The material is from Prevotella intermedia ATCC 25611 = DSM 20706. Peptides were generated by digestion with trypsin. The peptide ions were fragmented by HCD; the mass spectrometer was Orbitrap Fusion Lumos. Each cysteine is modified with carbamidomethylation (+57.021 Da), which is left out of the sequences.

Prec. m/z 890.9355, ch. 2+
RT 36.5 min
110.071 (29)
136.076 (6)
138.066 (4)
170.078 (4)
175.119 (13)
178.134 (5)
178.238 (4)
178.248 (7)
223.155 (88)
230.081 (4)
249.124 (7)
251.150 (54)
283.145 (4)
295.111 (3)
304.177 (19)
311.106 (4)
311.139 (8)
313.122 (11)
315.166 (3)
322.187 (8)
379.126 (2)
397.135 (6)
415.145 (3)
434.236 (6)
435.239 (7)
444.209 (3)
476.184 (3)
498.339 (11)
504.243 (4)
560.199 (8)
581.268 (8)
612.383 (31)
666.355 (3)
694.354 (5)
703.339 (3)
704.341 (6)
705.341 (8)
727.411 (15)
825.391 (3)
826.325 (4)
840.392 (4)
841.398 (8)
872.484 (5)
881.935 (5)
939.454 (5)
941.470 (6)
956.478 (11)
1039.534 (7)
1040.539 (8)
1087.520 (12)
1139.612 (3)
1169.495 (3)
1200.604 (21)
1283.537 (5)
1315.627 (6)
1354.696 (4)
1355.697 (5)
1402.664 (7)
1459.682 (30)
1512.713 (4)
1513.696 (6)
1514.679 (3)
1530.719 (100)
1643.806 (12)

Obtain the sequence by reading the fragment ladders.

Neutral mass 1779.856 Da (precursor m/z 890.9355, 2+).

Start at 19.018 (water plus a proton) and follow the y series from the C-terminus:
y1 175.119: +156.101 = R
y(n) 498.339: +323.220 = residues not identified by this step
y(n) 612.383: +114.044 = N
y(n) 727.411: +115.028 = D
y(n) 956.478: +229.067 = tentatively D + N, order unknown
y(n) 1087.520: +131.042 = M
y(n) 1200.604: +113.084 = L/I
y(n) 1315.627: +115.023 = D
y(n) 1402.664: +87.037 = S
y(n) 1459.682: +57.018 = G
y(n) 1530.719: +71.037 = A
y(n) 1643.806: +113.087 = L/I
Remaining mass between the last y ion and MH+: 137.06 = H

Beginning at a proton (1.007), read the b ions from the N-terminus:
b2 251.150: +250.143 = tentatively H + L/I, order unknown
b3 322.187: +71.037 = A
b(n) 581.268: +259.081 = tentatively C(+57.02) + V, or M + Q, order unknown
b(n) 694.354: +113.086 = L/I
b(n) 825.391: +131.037 = M
b(n) 1169.495: +344.104 = residues not identified by this step
b(n) 1283.537: +114.042 = N

These steps get as far as HLAGSDLM[229.067]DN[323.220]R, leaving the gaps open. Any L could be I.

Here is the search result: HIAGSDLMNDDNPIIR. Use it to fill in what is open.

ND accounts for the 229.067 gap (calc. 229.070).
PII accounts for the 323.220 gap (calc. 323.221).
The peptide's calculated mass is 1779.857 Da.

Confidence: 0.99
Interpreted peaks:
Imm-H 110.071
y1+ 175.119
a2+ 223.155
b2+ 251.150
b3-H2O+ 304.177
b3+ 322.187
y4+ 498.339
b6+ 581.268
y5+ 612.383
a7+ 666.355
b7+ 694.354
y6+ 727.411
b8+ 825.391
parent-H2O++ 881.935
y8-NH3+ 939.454
y8+ 956.478
y9+ 1087.520
b11+ 1169.495
y10+ 1200.604
b12+ 1283.537
y11+ 1315.627
y12+ 1402.664
y13+ 1459.682
y14-H2O+ 1512.713
y14-NH3+ 1513.696
y14+ 1530.719
y15+ 1643.806